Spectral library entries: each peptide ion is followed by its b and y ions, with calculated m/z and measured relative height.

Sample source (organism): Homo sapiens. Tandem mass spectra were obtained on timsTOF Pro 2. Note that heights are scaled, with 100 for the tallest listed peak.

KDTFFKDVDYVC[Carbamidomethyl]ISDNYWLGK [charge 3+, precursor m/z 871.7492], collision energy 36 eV
639.314:100% (b5)
917.422:87% (b15^2)
666.361:82% (y5)
548.769:77% (b9^2)
679.835:77% (b11^2)
1205.557:68% (b19^2)
767.409:67% (b6)
895.431:66% (y7)
548.277:64% (y9^2)
982.463:61% (y8)
859.908:55% (b14^2)
628.292:54% (y10^2)
816.392:54% (b13^2)
630.301:46% (b10^2)
1095.547:46% (y9)
492.245:45% (b4)
1055.975:45% (b17^2)
1149.015:45% (b18^2)
503.298:42% (y4)
780.404:42% (y6)
1255.578:42% (y10)
1234.067:41% (b20^2)
1358.663:38% (b11)
1243.073:36% (y20^2)
1517.709:36% (y12)
1631.777:36% (b13)
981.504:35% (b8)
1259.594:32% (b10)
1096.531:29% (b9)
759.850:22% (b12^2)

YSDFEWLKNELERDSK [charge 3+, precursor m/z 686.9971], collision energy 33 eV
709.375:100% (y11^2)
904.944:97% (y14^2)
948.460:92% (y15^2)
773.897:83% (y12^2)
956.939:65% (b15^2)
847.431:58% (y13^2)
495.746:53% (y8^2)
513.198:52% (b4)
855.910:43% (b13^2)
234.145:41% (y2)
366.130:41% (b3)
941.404:35% (b7)
656.796:32% (b10^2)
559.794:31% (y9^2)
876.442:31% (y7)
634.315:31% (y5)
251.103:26% (b2)
1118.580:23% (y9)
1231.664:21% (y10)
990.485:17% (y8)
505.273:16% (y4)
913.423:15% (b14^2)
747.400:13% (y6)
828.320:6% (b6)
1417.743:6% (y11)

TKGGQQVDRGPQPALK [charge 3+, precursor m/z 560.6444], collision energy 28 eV
725.892:100% (y14^2)
710.868:52% (b14^2)
428.287:49% (y4)
789.939:34% (y15^2)
710.420:33% (y7)
1349.692:5% (b13)

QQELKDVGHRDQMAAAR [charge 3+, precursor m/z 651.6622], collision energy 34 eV
727.868:100% (y13^2)
556.773:59% (y10^2)
841.441:44% (b7)
848.931:44% (y15^2)
918.457:42% (y8)
606.307:42% (y11^2)
742.373:41% (b6)
653.829:39% (b11^2)
762.356:39% (y7)
912.960:38% (y16^2)
663.820:35% (y12^2)
784.410:24% (y14^2)
647.329:24% (y6)

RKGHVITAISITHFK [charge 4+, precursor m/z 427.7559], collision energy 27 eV
432.264:100% (b8^2)
289.680:73% (b5^2)
423.248:62% (y7^2)
532.288:48% (y4)
578.352:44% (b5)
732.404:41% (y6)
792.484:38% (b7)
431.240:38% (y3)
294.181:37% (y2)
863.521:35% (b8)
396.746:34% (b7^2)
976.605:28% (b9)
645.372:27% (y5)
479.284:19% (b4)
509.290:5% (y9^2)

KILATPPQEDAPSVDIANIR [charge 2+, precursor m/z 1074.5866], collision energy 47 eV
586.367:100% (y5)
527.355:89% (b5)
473.283:76% (y4)
1055.584:70% (y10)
1524.765:16% (y14)

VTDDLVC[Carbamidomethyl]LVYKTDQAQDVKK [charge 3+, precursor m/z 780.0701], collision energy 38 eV
1069.544:100% (y18^2)
431.177:76% (b4)
544.261:68% (b5)
816.457:61% (y7)
580.817:58% (y10^2)
848.440:54% (y14^2)
768.425:51% (y13^2)
897.975:50% (y15^2)
954.517:47% (y16^2)
1012.030:45% (y17^2)
1120.067:41% (y19^2)
316.150:38% (b3)
931.484:34% (y8)
1160.627:32% (y10)
374.276:31% (y3)
803.360:31% (b7)
516.770:27% (y9^2)
662.349:27% (y11^2)
1032.532:27% (y9)
1096.549:26% (b19^2)
711.883:24% (y12^2)
688.399:23% (y6)
489.303:22% (y4)
643.330:21% (b6)
1032.501:19% (b18^2)
617.362:19% (y5)
1650.804:19% (b14)
1178.576:18% (b10)
1422.759:13% (y12)
916.444:12% (b8)
1323.690:9% (y11)
704.363:6% (b12^2)

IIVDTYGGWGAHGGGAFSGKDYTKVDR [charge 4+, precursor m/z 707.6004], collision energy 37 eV
847.916:100% (y16^2)
441.271:91% (b4)
389.214:87% (y3)
779.386:77% (y15^2)
1062.006:74% (y21^2)
658.336:71% (y11^2)
1062.526:70% (b10)
448.727:65% (y7^2)
664.325:63% (b13^2)
750.876:62% (y14^2)
1194.062:60% (y23^2)
883.434:56% (y17^2)
326.244:53% (b3)
1033.496:51% (y20^2)
781.420:50% (y6)
1005.504:50% (b9)
1251.575:48% (y24^2)
227.175:44% (b2)
896.447:44% (y7)
1143.538:44% (y22^2)
1081.564:43% (y9)
618.357:42% (y5)
1315.664:41% (y11)
911.945:40% (y18^2)
542.318:35% (b5)
1004.985:35% (y19^2)
1024.542:35% (y8)
1168.596:35% (y10)
517.309:34% (y4)
1557.766:19% (y15)